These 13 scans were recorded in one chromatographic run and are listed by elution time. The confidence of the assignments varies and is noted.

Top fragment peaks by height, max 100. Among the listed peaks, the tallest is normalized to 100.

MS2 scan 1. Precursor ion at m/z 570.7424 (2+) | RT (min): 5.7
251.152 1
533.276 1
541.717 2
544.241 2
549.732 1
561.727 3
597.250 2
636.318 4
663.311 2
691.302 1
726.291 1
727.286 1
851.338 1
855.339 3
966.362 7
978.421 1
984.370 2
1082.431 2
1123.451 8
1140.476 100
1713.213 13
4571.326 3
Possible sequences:
1. REEEFC[Carbamidomethyl]DR (0.90)
Peak assignments: 544.241: b4, 561.727: prec-H2O(2+), 597.250: y4, 663.311: a5, 691.302: b5, 726.291: y5, 851.338: b6, 855.339: y6, 966.362: b7, 984.370: y7, 1140.476: prec

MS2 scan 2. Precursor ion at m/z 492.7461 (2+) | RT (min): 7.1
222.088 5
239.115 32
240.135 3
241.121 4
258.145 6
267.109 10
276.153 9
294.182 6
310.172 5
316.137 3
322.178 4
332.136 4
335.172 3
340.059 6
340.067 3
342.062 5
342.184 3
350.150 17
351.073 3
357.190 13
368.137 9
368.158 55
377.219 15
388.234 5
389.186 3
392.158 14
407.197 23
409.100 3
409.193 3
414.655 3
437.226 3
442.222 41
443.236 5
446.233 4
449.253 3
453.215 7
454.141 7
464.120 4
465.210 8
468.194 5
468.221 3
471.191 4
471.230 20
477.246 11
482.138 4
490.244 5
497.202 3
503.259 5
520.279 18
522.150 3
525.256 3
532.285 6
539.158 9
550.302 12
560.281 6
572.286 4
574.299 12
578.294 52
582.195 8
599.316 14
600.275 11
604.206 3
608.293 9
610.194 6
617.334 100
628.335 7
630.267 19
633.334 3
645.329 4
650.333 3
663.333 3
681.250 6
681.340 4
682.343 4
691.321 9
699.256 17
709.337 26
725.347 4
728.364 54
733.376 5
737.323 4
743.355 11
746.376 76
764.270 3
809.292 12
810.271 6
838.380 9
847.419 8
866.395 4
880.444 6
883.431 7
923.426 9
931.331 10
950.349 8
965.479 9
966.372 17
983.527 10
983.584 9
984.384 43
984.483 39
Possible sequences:
1. THEPLMEK (0.99)
Peak assignments: 239.115: b2, 258.145: y2-H2O, 267.109: internal HE, 276.153: y2, 342.184: internal PLM, 350.150: b3-H2O, 368.158: b3, 389.186: y3-H2O, 407.197: y3, 442.222: y7(2+), 465.210: b4, 471.230: internal EPLM, 477.246: internal HEPL, 503.259: y4-NH3, 520.279: y4, 550.302: a5, 560.281: b5-H2O, 578.294: b5, 599.316: y5-H2O, 617.334: y5, 681.340: a6, 691.321: b6-H2O, 709.337: b6, 728.364: y6-H2O, 746.376: y6, 838.380: b7, 883.431: y7, 984.483: prec

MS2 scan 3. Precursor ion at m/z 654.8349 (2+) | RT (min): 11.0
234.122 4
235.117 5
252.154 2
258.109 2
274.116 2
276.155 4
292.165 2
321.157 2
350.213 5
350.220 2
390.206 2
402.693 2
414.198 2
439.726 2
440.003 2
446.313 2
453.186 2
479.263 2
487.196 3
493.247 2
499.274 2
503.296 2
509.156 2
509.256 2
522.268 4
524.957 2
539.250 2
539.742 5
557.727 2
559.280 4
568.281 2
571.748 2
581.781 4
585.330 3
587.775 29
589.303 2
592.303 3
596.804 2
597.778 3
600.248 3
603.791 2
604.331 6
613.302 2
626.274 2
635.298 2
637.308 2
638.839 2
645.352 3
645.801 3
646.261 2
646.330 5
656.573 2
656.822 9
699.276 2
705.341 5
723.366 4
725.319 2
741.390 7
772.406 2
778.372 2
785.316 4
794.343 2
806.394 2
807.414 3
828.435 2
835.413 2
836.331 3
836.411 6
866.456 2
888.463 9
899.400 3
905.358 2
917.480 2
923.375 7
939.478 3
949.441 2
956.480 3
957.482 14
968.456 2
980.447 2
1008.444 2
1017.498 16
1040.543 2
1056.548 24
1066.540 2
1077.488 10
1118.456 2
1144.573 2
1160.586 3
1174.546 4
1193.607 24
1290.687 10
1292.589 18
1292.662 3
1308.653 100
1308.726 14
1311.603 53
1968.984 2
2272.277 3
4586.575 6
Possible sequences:
1. YKEFHTLNEK (0.90)
Peak assignments: 276.155: y2, 292.165: b2, 390.206: y3, 509.256: y8(2+), 568.281: b4, 581.781: b9(2+), 604.331: y5, 646.330: prec-NH3(2+), 705.341: b5, 723.366: y6-H2O, 741.390: y6, 806.394: b6, 888.463: y7, 1017.498: y8
Probably mixed in: IHVENQNPQVK, 2+, precursor 653.35. Ions: 350.220: b3, 479.263: b4, 835.413: b7, 956.480: y8

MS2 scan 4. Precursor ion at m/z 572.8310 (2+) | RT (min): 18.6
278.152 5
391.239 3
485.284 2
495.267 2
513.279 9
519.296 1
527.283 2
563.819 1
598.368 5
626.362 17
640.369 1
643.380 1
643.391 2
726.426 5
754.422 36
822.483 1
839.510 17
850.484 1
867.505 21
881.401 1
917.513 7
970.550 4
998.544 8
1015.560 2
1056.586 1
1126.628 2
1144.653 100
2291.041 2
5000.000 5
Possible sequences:
1. ARPSTIQIMK (0.99)
Peak assignments: 278.152: y2, 391.239: y3, 485.284: a5, 495.267: b5-H2O, 513.279: b5, 519.296: y4, 527.283: internal PSTIQ, 563.819: prec-H2O(2+), 598.368: a6, 626.362: b6, 640.369: internal PSTIQI, 726.426: a7, 754.422: b7, 839.510: a8, 850.484: b8-NH3, 867.505: b8, 917.513: y8, 970.550: a9, 998.544: b9, 1056.586: y9-NH3, 1144.653: prec

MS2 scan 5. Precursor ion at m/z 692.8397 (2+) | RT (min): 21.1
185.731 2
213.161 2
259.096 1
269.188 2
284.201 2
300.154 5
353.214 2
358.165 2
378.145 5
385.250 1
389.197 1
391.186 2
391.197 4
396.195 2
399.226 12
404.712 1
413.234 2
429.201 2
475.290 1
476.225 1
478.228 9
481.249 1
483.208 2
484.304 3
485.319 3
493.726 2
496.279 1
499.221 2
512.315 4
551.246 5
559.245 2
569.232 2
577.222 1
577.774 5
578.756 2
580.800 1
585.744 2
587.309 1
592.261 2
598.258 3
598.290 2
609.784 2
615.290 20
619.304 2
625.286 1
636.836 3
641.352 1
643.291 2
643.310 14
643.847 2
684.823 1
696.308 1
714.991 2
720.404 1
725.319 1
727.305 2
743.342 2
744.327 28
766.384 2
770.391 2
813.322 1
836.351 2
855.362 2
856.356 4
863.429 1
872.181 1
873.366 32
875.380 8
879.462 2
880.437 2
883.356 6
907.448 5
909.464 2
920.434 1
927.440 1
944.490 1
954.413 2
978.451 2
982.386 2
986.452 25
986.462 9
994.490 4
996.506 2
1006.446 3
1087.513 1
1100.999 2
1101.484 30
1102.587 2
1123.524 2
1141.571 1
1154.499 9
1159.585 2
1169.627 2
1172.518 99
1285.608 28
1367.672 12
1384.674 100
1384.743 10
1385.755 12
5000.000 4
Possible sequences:
1. VIADIEEHSESR (0.99)
Peak assignments: 213.161: b2, 284.201: b3, 300.154: internal IAD, 358.165: internal DIE, 391.197: y3, 399.226: b4, 429.201: internal ADIE, 478.228: y4, 493.726: y8(2+), 512.315: b5, 551.246: y9(2+), 598.258: y5-NH3, 615.290: y5, 641.352: b6, 643.310: y11(2+), 727.305: y6-NH3, 744.327: y6, 770.391: b7, 855.362: y7-H2O, 856.356: y7-NH3, 873.366: y7, 879.462: a8, 907.448: b8, 986.452: y8, 994.490: b9, 1101.484: y9, 1123.524: b10, 1154.499: y10-H2O, 1172.518: y10, 1285.608: y11, 1384.674: prec

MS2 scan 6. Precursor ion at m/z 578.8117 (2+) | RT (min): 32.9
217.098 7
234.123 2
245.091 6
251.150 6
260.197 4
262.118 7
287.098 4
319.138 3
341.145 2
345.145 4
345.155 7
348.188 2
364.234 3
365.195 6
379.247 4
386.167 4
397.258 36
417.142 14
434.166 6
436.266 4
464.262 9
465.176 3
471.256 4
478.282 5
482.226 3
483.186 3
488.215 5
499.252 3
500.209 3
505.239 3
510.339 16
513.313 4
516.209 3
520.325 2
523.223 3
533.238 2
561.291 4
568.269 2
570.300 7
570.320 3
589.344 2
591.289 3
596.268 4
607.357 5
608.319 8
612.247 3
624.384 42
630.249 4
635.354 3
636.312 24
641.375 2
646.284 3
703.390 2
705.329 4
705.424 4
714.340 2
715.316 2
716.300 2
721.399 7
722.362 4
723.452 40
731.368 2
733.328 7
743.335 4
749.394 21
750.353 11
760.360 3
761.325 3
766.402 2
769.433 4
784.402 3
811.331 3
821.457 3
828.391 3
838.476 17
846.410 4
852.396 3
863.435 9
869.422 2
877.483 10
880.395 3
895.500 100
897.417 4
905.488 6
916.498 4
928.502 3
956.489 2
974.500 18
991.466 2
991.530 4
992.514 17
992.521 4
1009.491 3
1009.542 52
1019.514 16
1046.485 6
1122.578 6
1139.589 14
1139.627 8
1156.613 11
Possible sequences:
1. FNGDVNIHLK (0.99)
Peak assignments: 234.123: a2, 245.091: b2-NH3, 251.150: internal IH, 260.197: y2, 262.118: b2, 287.098: internal NGD, 319.138: b3, 364.234: internal IHL, 365.195: internal NIH, 379.247: y3-H2O, 386.167: internal NGDV, 397.258: y3, 417.142: b4-NH3, 434.166: b4, 464.262: internal VNIH, 505.239: a5, 510.339: y4, 516.209: b5-NH3, 533.238: b5, 570.300: prec-NH3(2+), 607.357: y5-NH3, 624.384: y5, 630.249: b6-NH3, 723.452: y6, 743.335: b7-NH3, 760.360: b7, 821.457: y7-NH3, 838.476: y7, 869.422: a8, 877.483: y8-H2O, 880.395: b8-NH3, 895.500: y8, 897.417: b8, 991.530: y9-H2O, 1009.542: y9, 1156.613: prec

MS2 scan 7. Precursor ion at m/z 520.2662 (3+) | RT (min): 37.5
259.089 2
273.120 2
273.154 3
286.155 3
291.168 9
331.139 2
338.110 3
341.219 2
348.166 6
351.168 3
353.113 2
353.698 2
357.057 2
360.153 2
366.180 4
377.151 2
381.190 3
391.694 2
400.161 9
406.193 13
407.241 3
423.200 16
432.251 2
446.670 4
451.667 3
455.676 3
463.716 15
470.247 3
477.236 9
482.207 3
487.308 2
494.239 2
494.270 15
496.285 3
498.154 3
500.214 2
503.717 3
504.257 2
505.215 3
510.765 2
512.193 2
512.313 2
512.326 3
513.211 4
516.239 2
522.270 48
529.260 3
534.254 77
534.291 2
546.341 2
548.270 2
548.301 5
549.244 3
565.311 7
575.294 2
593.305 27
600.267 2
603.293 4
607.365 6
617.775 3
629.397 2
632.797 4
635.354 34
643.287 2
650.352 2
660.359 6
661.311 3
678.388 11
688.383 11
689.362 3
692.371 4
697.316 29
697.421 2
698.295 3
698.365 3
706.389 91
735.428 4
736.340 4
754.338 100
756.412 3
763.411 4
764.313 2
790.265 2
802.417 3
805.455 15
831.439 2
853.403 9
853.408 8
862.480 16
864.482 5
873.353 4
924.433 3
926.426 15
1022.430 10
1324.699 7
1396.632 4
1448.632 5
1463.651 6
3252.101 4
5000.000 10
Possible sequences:
1. LDHGVLAVGYGADSGK (0.99)
Peak assignments: 273.154: y3-H2O, 291.168: y3, 341.219: internal GVLA, 348.166: b3-H2O, 353.698: b7(2+), 366.180: b3, 406.193: y4, 407.241: internal HGVL, 423.200: b4, 477.236: y5, 494.270: a5, 504.257: b5-H2O, 516.239: y6-H2O, 522.270: b5, 534.254: y6, 635.354: b6, 688.383: b7-H2O, 697.316: y7, 706.389: b7, 736.340: y8-H2O, 754.338: y8, 805.455: b8, 853.403: y9, 862.480: b9, 924.433: y10

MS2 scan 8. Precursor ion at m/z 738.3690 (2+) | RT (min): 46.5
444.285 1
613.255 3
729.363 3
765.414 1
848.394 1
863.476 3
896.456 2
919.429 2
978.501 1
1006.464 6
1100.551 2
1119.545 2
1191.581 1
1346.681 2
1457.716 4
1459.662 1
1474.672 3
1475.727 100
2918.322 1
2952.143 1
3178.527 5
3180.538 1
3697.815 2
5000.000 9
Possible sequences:
1. ERPDDFVSNLAGR (0.90)
Peak assignments: 613.255: b5, 729.363: prec-H2O(2+), 863.476: y8, 978.501: y9, 1346.681: y12, 1475.727: prec

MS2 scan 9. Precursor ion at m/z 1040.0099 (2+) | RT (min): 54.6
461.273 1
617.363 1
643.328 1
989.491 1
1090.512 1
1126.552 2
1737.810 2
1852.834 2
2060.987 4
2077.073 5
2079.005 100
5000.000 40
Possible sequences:
1. LIDTAEFYHNEEGVGSGLK (0.90)
Peak assignments: 461.273: y5, 617.363: y7, 643.328: b6, 989.491: y10, 1090.512: b9, 1126.552: y11, 1737.810: y16, 1852.834: y17, 2079.005: prec

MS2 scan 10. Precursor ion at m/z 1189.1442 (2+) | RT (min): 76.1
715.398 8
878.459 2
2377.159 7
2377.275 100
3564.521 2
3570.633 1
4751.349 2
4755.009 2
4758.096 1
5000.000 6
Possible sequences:
1. TLTAVHDAILHDLVYPAEITGK (0.60)
Peak assignments: 715.398: y7, 878.459: y8, 2377.275: prec

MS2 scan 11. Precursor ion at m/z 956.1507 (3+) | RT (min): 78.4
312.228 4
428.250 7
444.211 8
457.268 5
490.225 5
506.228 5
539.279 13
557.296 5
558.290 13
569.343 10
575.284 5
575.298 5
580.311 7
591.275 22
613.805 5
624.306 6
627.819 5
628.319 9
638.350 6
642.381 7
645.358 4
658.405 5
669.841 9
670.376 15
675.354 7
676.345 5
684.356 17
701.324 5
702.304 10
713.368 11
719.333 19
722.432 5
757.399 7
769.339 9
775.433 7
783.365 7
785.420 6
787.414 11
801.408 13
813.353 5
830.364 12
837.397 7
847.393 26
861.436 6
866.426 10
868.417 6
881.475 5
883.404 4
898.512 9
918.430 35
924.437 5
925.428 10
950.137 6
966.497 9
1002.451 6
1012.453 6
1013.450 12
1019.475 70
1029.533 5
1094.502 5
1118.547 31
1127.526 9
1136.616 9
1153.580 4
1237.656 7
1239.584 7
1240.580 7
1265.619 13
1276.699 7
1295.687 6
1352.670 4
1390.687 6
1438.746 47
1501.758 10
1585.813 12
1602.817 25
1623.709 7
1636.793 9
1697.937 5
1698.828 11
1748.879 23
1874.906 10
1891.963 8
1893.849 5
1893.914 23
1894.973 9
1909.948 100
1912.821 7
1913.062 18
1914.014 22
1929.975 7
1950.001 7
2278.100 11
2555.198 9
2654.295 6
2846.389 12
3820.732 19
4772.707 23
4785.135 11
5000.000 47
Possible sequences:
1. VLVYNPSHGWTLAYFVTAQQTNDNK (0.99)
Peak assignments: 312.228: b3, 490.225: y4, 591.275: y5, 624.306: y11-H2O(2+), 627.819: b11(2+), 675.354: b12-H2O(2+), 684.356: b12(2+), 701.324: y6-H2O, 702.304: y6-NH3, 719.333: y6, 801.408: b14(2+), 830.364: y7-NH3, 847.393: y7, 866.426: b15-NH3(2+), 918.430: y8, 950.137: prec-H2O(3+), 966.497: b17-NH3(2+), 1002.451: y9-NH3, 1019.475: y9, 1118.547: y10, 1153.580: b10, 1265.619: y11, 1438.746: b13, 1748.879: b15, 2278.100: y20, 2555.198: y22, 2654.295: y23

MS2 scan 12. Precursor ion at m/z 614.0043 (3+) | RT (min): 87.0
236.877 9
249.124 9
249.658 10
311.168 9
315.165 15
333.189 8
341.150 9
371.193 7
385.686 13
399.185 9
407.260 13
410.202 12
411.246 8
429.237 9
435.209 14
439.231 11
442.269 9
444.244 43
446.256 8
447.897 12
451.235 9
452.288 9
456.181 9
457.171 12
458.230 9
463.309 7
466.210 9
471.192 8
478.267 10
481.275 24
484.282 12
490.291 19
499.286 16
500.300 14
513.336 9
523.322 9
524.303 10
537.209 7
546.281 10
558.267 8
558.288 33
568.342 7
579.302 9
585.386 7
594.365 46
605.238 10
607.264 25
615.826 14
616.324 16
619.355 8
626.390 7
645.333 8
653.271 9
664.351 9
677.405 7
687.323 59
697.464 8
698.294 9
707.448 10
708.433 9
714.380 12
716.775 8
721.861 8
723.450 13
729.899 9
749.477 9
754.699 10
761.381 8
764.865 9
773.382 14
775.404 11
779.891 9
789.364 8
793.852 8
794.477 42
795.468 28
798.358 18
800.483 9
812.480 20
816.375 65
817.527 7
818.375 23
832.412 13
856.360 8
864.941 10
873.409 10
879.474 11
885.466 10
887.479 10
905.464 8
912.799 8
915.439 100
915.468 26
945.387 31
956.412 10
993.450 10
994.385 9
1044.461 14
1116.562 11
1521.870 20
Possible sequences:
1. AIVNTIISIVEENPEAK (0.90)
Peak assignments: 315.165: internal VNT, 444.244: y4, 458.230: y8(2+), 481.275: b5-H2O, 499.286: b5, 558.288: y5, 594.365: b6-H2O, 687.323: y6, 707.448: b7-H2O, 708.433: b7-NH3, 794.477: b8-H2O, 795.468: b8-NH3, 798.358: y7-H2O, 812.480: b8, 816.375: y7, 915.439: y8

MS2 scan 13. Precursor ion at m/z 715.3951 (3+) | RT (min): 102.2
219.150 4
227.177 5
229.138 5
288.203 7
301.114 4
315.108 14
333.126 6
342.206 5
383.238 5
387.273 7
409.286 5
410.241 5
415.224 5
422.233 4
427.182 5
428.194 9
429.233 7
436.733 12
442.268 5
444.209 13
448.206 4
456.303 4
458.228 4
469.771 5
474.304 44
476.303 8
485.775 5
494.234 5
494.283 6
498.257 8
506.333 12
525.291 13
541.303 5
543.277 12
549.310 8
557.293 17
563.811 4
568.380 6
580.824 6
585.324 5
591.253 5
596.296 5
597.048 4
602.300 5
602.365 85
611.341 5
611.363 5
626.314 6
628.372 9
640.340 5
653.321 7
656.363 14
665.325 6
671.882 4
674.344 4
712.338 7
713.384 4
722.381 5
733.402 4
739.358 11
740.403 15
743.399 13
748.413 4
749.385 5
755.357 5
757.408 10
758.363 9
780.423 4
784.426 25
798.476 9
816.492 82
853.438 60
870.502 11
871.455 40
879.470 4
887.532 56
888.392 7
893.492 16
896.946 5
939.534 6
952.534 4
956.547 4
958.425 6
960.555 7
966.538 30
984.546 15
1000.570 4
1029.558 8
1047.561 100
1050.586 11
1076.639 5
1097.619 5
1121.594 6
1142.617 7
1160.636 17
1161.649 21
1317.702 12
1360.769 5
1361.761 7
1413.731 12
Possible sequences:
1. VQISDLQSLLC[Carbamidomethyl]ATLQSVLR (0.99)
Peak assignments: 227.177: internal LL, 229.138: y4-NH3(2+), 288.203: y2, 333.126: internal C[Carbamidomethyl]AT, 387.273: y3, 410.241: b4-H2O, 429.233: internal ISDL, 442.268: internal LQSL, 444.209: internal QISD, 474.304: y4, 543.277: b5, 580.824: y10(2+), 602.365: y5, 628.372: y11-H2O(2+), 656.363: b6, 671.882: y12-H2O(2+), 784.426: b7, 798.476: y7-H2O, 816.492: y7, 853.438: b8-H2O, 870.502: y8-NH3, 871.455: b8, 887.532: y8, 893.492: y16-H2O(2+), 956.547: a9, 966.538: b9-H2O, 984.546: b9, 1029.558: y9-H2O, 1047.561: y9, 1097.619: b10, 1160.636: y10, 1161.649: y10 13C, 1360.769: y12

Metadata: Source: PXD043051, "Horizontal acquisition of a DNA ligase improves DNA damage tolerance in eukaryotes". The sample analysed here came from Adineta vaga. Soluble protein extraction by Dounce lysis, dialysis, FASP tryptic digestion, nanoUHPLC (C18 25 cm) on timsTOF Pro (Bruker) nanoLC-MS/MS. The digest was prepared with trypsin. Data were collected on timsTOF Pro.